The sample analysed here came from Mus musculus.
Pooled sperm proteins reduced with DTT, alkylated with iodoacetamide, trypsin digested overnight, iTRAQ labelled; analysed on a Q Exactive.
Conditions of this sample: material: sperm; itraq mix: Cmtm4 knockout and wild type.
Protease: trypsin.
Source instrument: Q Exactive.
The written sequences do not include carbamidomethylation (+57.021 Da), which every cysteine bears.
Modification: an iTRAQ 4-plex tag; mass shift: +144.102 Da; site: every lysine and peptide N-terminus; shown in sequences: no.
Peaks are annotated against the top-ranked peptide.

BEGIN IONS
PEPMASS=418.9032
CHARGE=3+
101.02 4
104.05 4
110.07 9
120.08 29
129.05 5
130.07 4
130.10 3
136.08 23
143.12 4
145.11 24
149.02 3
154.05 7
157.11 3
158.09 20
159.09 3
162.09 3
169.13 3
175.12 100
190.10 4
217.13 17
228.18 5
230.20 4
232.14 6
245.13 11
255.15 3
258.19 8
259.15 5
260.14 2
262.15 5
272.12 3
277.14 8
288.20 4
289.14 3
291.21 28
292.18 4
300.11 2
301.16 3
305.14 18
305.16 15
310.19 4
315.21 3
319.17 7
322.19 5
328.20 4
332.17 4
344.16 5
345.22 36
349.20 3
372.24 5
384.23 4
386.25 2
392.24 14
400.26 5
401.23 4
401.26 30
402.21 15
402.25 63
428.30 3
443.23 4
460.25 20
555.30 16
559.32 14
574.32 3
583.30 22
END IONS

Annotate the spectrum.
  175.12 y(1)
  288.20 y(2)
  345.22 y(3)
  460.25 y(4)
  559.32 y(5)
  292.18 b(1)
  349.20 b(2)
  583.30 b(4)
  157.11 y(1)-H2O
  158.09 y(1)-NH3
  328.20 y(3)-NH3
  443.23 y(4)-NH3
  392.24 a(3)
  555.30 a(4)
  272.12 VDG internal
  120.08 Imm-F
  136.08 Imm-Y
  145.11 cleaved tag

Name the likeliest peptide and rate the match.
FGAYIVDGLR (0.99)

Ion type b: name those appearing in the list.
b1, b2 and b4.

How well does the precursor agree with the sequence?
m/z calculated: 418.9036. Resulting error: -1.0 ppm.

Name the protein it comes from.
Acetyl-CoA carboxylase 1 (Acaca, Q5SWU9), residues 2062 to 2071 (shared; other genes: 1).

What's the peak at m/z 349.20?
The signal at m/z 349.20 is annotated b(2): the first 2 residues (FG), charge 1+.